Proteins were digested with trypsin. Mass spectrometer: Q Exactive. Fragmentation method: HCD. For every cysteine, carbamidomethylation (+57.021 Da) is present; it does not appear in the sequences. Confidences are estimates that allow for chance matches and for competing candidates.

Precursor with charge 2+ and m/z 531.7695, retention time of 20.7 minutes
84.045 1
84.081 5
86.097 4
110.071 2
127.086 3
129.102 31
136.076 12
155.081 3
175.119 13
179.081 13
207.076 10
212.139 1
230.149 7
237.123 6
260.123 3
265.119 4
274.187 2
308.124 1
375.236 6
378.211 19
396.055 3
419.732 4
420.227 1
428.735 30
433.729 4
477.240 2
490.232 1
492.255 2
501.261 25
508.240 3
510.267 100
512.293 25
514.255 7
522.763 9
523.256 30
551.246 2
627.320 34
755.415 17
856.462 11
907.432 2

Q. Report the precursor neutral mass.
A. The calculation (m/z − 1.00728) × 2 returns 1061.524 Da.

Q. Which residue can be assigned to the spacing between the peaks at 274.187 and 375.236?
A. Gap: 101.049 | Match: threonine (T) | Residue mass: 101.048

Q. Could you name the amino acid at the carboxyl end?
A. R = arginine.

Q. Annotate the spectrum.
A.
175.119 y1
274.187 y2
375.236 y3
512.293 y4
627.320 y5
755.415 y6
378.211 y6^2+
856.462 y7
428.735 y7^2+
207.076 b1
308.124 b2
551.246 b4
419.732 y7-H2O^2+
179.081 a1
522.763 p-H2O^2+
523.256 p-NH3^2+
212.139 int(TK-H2O)
230.149 int(TK)
84.081 immonium K-NH3
110.071 immonium H
136.076 immonium Y

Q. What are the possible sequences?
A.
- (carb)-YTKDHTVR | 85%

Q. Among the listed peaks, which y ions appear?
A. y1, y2, y3, y4, y5, y6 and y7.

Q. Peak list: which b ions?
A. b1, b2 and b4.